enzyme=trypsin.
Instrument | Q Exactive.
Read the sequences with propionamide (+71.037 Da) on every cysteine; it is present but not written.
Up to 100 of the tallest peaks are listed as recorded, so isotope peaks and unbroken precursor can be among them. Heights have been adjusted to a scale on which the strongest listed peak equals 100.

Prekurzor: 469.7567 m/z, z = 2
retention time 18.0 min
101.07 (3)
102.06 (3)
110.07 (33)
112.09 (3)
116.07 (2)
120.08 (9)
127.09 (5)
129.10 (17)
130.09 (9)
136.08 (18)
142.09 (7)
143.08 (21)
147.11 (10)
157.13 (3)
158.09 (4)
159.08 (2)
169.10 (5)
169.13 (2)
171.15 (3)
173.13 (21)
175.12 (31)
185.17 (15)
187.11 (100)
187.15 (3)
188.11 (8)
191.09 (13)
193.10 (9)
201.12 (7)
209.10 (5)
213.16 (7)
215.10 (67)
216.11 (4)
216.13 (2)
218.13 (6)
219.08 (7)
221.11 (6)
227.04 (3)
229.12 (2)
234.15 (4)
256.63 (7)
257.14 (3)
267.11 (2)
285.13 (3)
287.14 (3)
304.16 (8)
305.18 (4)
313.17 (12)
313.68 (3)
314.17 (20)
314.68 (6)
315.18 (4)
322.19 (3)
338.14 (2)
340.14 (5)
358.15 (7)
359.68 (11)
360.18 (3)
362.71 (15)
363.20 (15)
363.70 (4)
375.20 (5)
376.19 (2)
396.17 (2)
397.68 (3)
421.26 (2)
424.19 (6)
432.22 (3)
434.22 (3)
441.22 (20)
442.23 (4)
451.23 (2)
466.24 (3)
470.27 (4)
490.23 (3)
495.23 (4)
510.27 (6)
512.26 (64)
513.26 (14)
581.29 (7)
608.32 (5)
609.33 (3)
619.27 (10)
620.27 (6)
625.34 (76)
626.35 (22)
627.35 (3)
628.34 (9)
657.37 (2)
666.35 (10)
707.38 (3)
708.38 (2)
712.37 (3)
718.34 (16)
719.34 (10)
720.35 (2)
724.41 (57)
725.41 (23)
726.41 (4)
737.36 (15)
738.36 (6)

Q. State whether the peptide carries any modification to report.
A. Modifications to report: none.

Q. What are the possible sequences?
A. DVVLAHER
Est. probability: 99%

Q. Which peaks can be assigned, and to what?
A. y1 175.12 | y2 304.16 | y3 441.22 | y4 512.26 | y4^2 256.63 | y5 625.34 | y5^2 313.17 | y6 724.41 | y6^2 362.71 | b2 215.10 | b3 314.17 | y1-NH3 158.09 | y2-NH3 287.14 | y3-NH3 424.19 | y4-NH3 495.23 | y5-NH3 608.32 | y6-NH3 707.38 | a2 187.11 | internal VL-CO 185.17 | internal AH 209.10 | internal VL 213.16 | internal HE 267.11 | internal LAH 322.19 | internal AHE 338.14 | internal VLAH 421.26 | Imm-E 102.06 | Imm-H 110.07 | Imm-R-NH3 112.09 | a2 isotope 188.11 | b2 isotope 216.11 | y4^2 isotope 257.14 | y5^2 isotope 313.68 | b3 isotope 315.18 | y3 isotope 442.23 | y4 isotope 513.26 | y5 isotope 626.35 | y5 2nd isotope 627.35 | y6 isotope 725.41 | y6 2nd isotope 726.41

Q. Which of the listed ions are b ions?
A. b2 and b3.

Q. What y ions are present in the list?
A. y1, y2, y3, y4, y5 and y6.